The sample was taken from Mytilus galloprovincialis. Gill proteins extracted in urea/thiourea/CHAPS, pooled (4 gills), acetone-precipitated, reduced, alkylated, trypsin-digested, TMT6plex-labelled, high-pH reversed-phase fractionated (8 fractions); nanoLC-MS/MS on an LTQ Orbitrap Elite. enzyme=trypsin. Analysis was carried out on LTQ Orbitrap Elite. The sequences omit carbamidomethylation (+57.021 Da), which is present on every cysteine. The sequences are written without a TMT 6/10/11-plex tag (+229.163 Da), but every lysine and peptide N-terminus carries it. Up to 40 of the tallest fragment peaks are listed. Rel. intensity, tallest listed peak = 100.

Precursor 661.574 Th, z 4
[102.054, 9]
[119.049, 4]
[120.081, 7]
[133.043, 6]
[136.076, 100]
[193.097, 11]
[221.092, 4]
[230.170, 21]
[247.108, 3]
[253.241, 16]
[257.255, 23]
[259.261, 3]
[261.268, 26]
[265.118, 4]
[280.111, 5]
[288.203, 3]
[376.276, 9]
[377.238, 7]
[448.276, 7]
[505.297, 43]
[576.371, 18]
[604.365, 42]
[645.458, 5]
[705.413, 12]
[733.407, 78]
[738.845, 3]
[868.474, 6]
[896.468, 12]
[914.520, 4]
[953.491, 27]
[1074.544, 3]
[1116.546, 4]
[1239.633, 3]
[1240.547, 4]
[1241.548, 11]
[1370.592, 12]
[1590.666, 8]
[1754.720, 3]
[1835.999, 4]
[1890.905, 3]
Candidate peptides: {"FAGVEYGYECFCGNDLRK": "very high"}
Mods: only the fixed ones
Formula: C112[13C]8H177N27[15N]2O34S2
Intensity explained: 76%
Cleavages seen: 10 of 17
Precursor neutral mass: 2642.267 Da
Order not fixed by the main ion series: E9-D15, L16-R17
Peak annotations: imm(E) (102.054), imm(F) (120.081), imm(C(cam)) (133.043), imm(Y) (136.076), YG-CO internal (193.097), YG internal (221.092), tag ion (230.170), y1 (376.276), b1 (377.238), b2 (448.276), b3 (505.297), a4 (576.371), b4 (604.365), y3 (645.458), a5 (705.413), b5 (733.407), a6 (868.474), b6 (896.468), y6-NH3 (914.520), b7 (953.491), b8 (1116.546)